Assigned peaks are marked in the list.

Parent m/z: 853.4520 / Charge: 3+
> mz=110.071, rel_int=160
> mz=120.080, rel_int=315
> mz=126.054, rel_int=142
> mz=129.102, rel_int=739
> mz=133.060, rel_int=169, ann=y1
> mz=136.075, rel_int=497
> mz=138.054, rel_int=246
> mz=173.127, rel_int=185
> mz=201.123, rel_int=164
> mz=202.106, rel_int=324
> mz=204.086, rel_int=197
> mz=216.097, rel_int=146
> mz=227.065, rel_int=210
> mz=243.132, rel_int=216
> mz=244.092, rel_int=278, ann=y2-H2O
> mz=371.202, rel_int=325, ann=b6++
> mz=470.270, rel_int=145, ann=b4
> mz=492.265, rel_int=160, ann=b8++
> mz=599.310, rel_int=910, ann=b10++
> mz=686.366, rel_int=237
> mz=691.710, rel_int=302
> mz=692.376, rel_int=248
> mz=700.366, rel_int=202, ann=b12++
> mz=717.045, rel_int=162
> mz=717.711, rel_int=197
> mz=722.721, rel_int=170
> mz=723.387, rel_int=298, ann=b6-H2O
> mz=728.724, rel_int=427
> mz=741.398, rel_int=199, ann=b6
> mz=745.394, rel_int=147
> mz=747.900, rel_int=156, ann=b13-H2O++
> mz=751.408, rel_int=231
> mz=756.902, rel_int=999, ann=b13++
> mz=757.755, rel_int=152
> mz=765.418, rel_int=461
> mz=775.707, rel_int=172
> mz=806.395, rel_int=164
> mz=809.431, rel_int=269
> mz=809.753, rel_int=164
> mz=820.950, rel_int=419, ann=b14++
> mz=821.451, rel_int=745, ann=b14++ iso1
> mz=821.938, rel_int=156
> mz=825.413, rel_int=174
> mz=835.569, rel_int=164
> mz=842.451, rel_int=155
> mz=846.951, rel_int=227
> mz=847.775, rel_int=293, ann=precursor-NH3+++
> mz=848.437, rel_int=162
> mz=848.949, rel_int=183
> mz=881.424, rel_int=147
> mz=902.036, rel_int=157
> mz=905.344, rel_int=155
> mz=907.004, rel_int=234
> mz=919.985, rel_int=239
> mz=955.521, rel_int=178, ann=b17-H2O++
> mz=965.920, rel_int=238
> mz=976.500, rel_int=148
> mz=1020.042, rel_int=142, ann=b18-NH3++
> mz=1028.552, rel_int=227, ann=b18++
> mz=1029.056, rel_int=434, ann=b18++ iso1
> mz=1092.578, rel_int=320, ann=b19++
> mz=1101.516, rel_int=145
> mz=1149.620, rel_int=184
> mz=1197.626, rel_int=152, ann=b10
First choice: VVRDRDLEVDTTLKSLSQQIEN
ID confidence: 90%
Monoisotopic mass: 2557.3348 Da; Matched intensity: 41%; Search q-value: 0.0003; Protein's organism: Homo sapiens; Measured neutral mass: 2557.334 Da

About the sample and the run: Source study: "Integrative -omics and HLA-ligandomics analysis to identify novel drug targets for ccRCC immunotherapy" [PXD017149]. Sample species: Homo sapiens. Sample conditions: material: tumor tissue; clinical group: clear cell renal cell carcinoma; extract: HLA class II peptides (Tü39 and L243 immunoprecipitation). Undigested sample; no protease applied. Which instrument and fragmentation? LTQ Orbitrap and HCD.